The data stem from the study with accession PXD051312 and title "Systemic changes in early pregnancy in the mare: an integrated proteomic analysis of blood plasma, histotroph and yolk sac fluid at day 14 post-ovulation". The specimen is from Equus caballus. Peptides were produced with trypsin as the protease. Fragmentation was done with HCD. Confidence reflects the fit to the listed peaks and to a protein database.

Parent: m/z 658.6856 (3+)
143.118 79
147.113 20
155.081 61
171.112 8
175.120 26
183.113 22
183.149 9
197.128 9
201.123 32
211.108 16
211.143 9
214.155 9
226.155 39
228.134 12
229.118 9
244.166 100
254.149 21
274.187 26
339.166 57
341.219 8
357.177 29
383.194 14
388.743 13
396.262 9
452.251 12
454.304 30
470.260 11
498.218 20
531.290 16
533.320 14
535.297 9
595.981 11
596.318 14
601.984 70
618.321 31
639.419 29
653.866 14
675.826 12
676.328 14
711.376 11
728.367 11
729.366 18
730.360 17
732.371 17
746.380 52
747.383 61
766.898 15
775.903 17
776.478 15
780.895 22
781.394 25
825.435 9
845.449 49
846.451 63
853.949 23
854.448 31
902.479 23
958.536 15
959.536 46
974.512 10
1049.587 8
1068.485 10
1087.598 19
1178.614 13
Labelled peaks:
143.118,a2
147.113,y1
171.112,b2
226.155,y2-H2O
244.166,y2
254.149,PGV internal
383.194,PGVE internal
388.743,y7 2+
396.262,GKPL internal
454.304,y4
498.218,PGVED internal
601.984,y16 3+
639.419,y6
653.866,y11 2+
711.376,y12 2+
766.898,y13-H2O 2+
775.903,y13 2+
776.478,y7
825.435,y14 2+
853.949,y15 2+
854.448,y15 2+ M+1
902.479,y16 2+
1049.587,y9
Ranking:
1. GIPGVEDKESWHGKPLPK 0.99
Chemical formula: C90H140N24O26
Theoretical neutral mass: 1973.0371 Da
Precursor mass error: -1.1 ppm
Backbone bonds with an ion: 12 of 17
Protein: Transketolase (TKT, A0A9L0SW60)
Residues: 247-264
Organism: Equus caballus
Neutral mass: 1973.035 Da
Order taken from the database: G1-I2, K8-E9, S10-W11, G13-K14, P15-L16